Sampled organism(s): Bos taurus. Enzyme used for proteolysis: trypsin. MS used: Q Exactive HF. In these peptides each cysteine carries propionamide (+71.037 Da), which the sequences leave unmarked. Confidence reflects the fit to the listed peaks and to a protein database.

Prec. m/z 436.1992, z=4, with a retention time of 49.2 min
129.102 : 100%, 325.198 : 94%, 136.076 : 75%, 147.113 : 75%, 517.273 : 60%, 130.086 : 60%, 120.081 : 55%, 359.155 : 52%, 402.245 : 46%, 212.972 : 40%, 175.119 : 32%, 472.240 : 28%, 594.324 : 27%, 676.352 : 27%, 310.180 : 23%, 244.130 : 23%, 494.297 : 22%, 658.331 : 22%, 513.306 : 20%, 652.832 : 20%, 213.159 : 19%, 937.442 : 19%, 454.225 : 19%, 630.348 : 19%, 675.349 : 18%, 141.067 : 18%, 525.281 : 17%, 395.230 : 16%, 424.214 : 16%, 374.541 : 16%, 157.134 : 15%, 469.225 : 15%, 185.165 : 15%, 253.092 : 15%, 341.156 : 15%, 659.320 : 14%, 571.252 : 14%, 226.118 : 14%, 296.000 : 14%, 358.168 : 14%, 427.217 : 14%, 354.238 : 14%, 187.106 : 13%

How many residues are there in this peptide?
A total of 14 residues.

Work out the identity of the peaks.
129.102 [y1-18], 136.076 [imm. Y], 147.113 [y1], 130.086 [y1-17], 120.081 [imm. F], 359.155 [b3], 472.240 [b4], 244.130 [b2], 937.442 [y7], 454.225 [b4-18], 675.349 [y5], 469.225 [y7^2], 571.252 [y9^2], 226.118 [b2-18]

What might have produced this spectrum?
1. KDDLEGM[Oxidation]DFHDYLK: near certain

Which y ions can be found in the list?
y1, y5, y7 and y9.